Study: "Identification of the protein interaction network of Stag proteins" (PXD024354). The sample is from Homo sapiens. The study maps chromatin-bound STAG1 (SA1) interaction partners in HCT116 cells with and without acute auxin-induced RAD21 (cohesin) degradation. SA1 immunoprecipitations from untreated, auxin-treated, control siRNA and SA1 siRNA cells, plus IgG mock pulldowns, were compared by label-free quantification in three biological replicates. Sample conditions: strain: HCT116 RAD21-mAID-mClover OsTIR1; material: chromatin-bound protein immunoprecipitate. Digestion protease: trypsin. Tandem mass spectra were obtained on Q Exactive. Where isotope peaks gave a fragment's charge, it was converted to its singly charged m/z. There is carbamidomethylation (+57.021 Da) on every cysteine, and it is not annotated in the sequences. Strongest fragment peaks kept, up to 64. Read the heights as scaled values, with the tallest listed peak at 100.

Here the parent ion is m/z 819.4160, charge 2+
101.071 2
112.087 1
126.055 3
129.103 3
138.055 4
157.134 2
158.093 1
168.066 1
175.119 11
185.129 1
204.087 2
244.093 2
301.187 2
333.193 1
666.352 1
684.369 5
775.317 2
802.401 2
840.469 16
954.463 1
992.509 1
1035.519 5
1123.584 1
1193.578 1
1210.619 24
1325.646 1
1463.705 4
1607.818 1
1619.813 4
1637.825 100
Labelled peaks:
101.071: imm Q
112.087: imm R-NH3
157.134: a2
158.093: y1-NH3
175.119: y1
185.129: b2
666.352: y6-H2O
684.369: y6
840.469: y7
954.463: b9
1035.519: y9-NH3
1123.584: y10
1193.578: y11-NH3
1210.619: y11
1325.646: y12
1463.705: b14
1637.825: precursor
Putative peptide: ALQDSAPDRPSPVER [99%]
Modified residues: none
Calculated monoisotopic mass: 1636.8169 Da
Mass error: +0.3 ppm
Explained intensity: 86%
Cleavages seen: 7 of 14
Protein: Histone-lysine N-methyltransferase EHMT1 (EHMT1, Q9H9B1)
Residues: 994-1008
Organism: Homo sapiens
Measured neutral mass: 1636.817 Da